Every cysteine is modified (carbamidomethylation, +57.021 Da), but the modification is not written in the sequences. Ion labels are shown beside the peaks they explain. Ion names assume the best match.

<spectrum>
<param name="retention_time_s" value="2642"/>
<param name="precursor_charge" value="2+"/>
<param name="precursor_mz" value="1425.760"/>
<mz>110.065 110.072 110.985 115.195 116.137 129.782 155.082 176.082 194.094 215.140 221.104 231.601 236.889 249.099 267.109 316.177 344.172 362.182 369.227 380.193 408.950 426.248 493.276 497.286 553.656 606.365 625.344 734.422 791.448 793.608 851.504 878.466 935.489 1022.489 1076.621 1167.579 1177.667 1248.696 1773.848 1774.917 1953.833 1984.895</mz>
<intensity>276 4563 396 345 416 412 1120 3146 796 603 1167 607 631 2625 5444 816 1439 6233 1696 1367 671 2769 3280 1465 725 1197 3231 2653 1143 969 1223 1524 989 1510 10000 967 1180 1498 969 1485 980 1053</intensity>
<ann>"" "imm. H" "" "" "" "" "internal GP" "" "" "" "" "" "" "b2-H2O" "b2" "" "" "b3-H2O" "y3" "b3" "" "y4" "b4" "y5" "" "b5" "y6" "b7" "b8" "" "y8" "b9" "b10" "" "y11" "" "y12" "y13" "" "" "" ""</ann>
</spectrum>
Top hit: HELLLGAGSGPGAGQQQATPGALLQAGPPR as its M+1 isotope
Confidence: 0.90
Alternative assignments: none found
Mods: none; Formula: C123H201N39O39; Monoisotopic mass: 2848.4944 Da; Share of listed intensity explained: 73%; Backbone bonds with an ion: 16 of 29; Taxon: Homo sapiens; Neutral mass: 2849.505 Da (M+1 peak)

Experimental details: Sample from Homo sapiens. The digesting enzyme was trypsin. Fragmentation = HCD.